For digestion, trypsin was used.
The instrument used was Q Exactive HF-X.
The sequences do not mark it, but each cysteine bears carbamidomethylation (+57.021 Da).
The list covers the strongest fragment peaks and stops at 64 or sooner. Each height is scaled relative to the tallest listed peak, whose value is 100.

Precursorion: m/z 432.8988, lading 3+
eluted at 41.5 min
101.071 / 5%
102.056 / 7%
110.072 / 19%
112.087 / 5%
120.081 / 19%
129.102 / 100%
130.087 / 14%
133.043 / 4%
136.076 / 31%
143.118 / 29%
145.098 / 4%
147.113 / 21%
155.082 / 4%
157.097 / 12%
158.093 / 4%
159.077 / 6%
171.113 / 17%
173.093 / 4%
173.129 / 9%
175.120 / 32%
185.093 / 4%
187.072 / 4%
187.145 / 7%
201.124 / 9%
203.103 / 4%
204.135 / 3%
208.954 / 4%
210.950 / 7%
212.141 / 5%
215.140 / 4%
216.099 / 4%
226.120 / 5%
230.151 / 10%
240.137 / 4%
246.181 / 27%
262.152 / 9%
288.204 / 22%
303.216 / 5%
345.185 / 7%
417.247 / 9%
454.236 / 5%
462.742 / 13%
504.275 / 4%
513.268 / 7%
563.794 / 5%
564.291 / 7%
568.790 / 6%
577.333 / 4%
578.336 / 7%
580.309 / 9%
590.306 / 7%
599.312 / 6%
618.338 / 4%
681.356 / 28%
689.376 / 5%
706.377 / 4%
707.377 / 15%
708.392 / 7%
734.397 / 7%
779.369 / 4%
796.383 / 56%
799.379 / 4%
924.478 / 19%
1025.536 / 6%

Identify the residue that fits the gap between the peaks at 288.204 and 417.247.
Measured gap 129.043 versus residue mass 129.043: a match to glutamate (E).

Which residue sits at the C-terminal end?
It is arginine (R).

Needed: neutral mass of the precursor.
1295.675 Da; that is (m/z − 1.00728) times 3.

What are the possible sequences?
{"VATTKDTYELR": "almost certain"}

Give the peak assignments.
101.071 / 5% unknown
102.056 / 7% imm. E
110.072 / 19% unknown
112.087 / 5% imm. R-NH3
120.081 / 19% unknown
129.102 / 100% unknown
130.087 / 14% unknown
133.043 / 4% unknown
136.076 / 31% imm. Y
143.118 / 29% a2
145.098 / 4% internal AT-CO
147.113 / 21% unknown
155.082 / 4% internal AT-H2O
157.097 / 12% unknown
158.093 / 4% y1-NH3
159.077 / 6% unknown
171.113 / 17% b2
173.093 / 4% internal AT
173.129 / 9% unknown
175.120 / 32% y1
185.093 / 4% internal TT-H2O
187.072 / 4% unknown
187.145 / 7% unknown
201.124 / 9% unknown
203.103 / 4% internal TT
204.135 / 3% unknown
208.954 / 4% unknown
210.950 / 7% unknown
212.141 / 5% internal TK-H2O
215.140 / 4% unknown
216.099 / 4% unknown
226.120 / 5% unknown
230.151 / 10% internal TK
240.137 / 4% unknown
246.181 / 27% unknown
262.152 / 9% unknown
288.204 / 22% y2
303.216 / 5% unknown
345.185 / 7% unknown
417.247 / 9% y3
454.236 / 5% y7-NH3++
462.742 / 13% y7++
504.275 / 4% unknown
513.268 / 7% y8++
563.794 / 5% y9++
564.291 / 7% y9++ 13C
568.790 / 6% unknown
577.333 / 4% unknown
578.336 / 7% unknown
580.309 / 9% y4
590.306 / 7% y10-H2O++
599.312 / 6% y10++
618.338 / 4% unknown
681.356 / 28% y5
689.376 / 5% unknown
706.377 / 4% unknown
707.377 / 15% unknown
708.392 / 7% unknown
734.397 / 7% unknown
779.369 / 4% y6-NH3
796.383 / 56% y6
799.379 / 4% unknown
924.478 / 19% y7
1025.536 / 6% y8

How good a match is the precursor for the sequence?
Calc. m/z 432.8980, error +1.9 ppm.